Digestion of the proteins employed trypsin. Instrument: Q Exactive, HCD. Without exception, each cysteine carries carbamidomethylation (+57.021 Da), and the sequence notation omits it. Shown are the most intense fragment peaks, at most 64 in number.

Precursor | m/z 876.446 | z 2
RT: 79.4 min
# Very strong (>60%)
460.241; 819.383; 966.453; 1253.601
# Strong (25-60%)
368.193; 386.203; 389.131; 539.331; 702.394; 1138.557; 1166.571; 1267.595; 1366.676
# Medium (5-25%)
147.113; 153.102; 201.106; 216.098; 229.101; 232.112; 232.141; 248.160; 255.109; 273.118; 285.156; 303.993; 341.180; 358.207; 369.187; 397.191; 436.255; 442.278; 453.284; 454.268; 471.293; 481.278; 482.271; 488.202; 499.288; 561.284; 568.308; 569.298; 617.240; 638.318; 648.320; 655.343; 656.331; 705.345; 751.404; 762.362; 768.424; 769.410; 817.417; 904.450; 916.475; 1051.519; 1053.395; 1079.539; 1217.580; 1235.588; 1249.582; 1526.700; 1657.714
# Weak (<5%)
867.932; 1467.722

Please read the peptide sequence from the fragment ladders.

Precursor at m/z 876.446 and 2+, hence neutral mass 1750.877 Da.

y series, C-terminal end first, starting from the mass of water plus a proton (19.018):
y1 147.113: +128.095 = K
y2 248.160: +101.047 = T
y4 460.241: +212.081 = perhaps D + P (order unknown)
y5 561.284: +101.043 = T
y6 648.320: +87.036 = S
y7 705.345: +57.025 = G
y8 762.362: +57.017 = G
y9 819.383: +57.021 = G
y10 966.453: +147.070 = F
y11 1079.539: +113.086 = L/I
y12 1166.571: +87.032 = S
y13 1253.601: +87.030 = S
y14 1366.676: +113.075 = L/I
y15 1467.722: +101.046 = T
Last y ion to whole peptide (MH+): 284.16 = perhaps Q + R (order unknown)

The b ladder begins at 1.007 (a proton) and is read from the N-terminus:
b 285.156: +284.149 = perhaps Q + R (order unknown)
b 386.203: +101.047 = T
b 499.288: +113.085 = L/I

The steps fix {284.149}TLSSLFGGGST{212.081}TK, where a mass stands for residues that they leave open. Any L could be I.

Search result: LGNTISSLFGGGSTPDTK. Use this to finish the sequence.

Gap 284.149 -> LGN (284.148)
Gap 212.081 -> PD (212.080)
Its calculated mass is 1750.874 Da, and the precursor gives 1750.877.

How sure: 99%
Peak assignments:
147.113: y1
248.160: y2
460.241: y4
561.284: y5
648.320: y6
705.345: y7
762.362: y8
819.383: y9
966.453: y10
1079.539: y11
1166.571: y12
1253.601: y13
1366.676: y14
1467.722: y15
285.156: b3
386.203: b4
499.288: b5
1235.588: y13-H2O
153.102: b2-H2O
368.193: b4-H2O
481.278: b5-H2O
568.308: b6-H2O
569.298: b6-NH3
655.343: b7-H2O
656.331: b7-NH3
768.424: b8-H2O
769.410: b8-NH3
916.475: b9-NH3
358.207: a4
471.293: a5
867.932: precursor-NH3++
216.098: NT internal
255.109: GNT-H2O internal
273.118: GNT internal